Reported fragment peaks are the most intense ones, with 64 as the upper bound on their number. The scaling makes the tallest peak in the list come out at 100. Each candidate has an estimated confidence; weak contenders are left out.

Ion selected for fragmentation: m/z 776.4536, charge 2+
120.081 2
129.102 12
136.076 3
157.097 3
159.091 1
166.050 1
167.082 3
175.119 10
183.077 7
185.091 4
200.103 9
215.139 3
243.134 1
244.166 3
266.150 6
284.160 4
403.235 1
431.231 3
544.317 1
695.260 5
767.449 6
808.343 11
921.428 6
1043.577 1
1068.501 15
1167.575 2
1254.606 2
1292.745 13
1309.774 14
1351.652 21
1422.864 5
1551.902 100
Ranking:
#1 ELPPQLLSRFPVR, 0.90
PTMs: none | Mass error: -0.4 ppm | Matched intensity: 56% | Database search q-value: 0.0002 | From protein: Putative NorQ like ATPase (NVIE_017710, A0A060HLD6) | Taxon: Nitrososphaera viennensis
Fragment annotation: 175.119 y(1); 1309.774 y(11); 1422.864 y(12); 243.134 b(2); 1292.745 y(11)-NH3; 215.139 a(2); 767.449 parent-H2O 2+; 1551.902 parent; 120.081 F immonium

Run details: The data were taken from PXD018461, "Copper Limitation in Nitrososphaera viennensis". Organism of origin: Nitrososphaera viennensis EN76. Recorded for this sample: strain: EN76; material: cells; treatment: copper limitation (TETA chelator); time: 13 days; extract: TRIzol protein extract. Protease used: trypsin. Acquired on Q Exactive Plus. Peaks come from MaxQuant's processed lists, in which most multiply charged fragments are given as 1+.